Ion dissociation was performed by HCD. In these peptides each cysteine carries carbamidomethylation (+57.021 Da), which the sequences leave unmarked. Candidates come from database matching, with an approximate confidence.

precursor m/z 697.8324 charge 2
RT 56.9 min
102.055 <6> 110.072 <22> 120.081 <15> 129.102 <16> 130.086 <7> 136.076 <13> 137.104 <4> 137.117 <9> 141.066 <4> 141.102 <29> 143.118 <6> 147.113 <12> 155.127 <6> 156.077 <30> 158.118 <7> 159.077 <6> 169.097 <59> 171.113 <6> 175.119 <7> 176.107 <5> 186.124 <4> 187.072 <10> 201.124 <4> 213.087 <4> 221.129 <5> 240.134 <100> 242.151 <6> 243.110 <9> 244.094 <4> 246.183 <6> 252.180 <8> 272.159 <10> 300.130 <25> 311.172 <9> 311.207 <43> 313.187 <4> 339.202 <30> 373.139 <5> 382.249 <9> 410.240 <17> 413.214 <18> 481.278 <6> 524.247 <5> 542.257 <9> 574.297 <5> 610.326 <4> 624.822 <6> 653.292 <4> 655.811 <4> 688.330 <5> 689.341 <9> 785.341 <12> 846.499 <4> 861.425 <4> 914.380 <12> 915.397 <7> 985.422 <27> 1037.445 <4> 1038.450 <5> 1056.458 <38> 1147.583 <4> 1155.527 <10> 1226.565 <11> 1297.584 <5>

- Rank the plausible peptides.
  PAAVAAENEEIGSH
Estimated confidence: 0.99

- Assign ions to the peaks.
  b3	240.134
b2	169.097
a4	311.207
y10	1056.458
b4	339.202
y1	156.077
a2	141.102
y9	985.422
y3	300.130
immonium H	110.072
y4	413.214
b5	410.240
y8	914.380
y7	785.341
y12	1226.565
y11	1155.527
y2	243.110
y5	542.257
internal AV	171.113
internal AAV	242.151
immonium E	102.055
b6	481.278
internal AV-CO	143.118
y5-H2O	524.247
y10-H2O	1038.450
internal AAVA	313.187
y6-H2O	653.292
internal EN	244.094
b7	610.326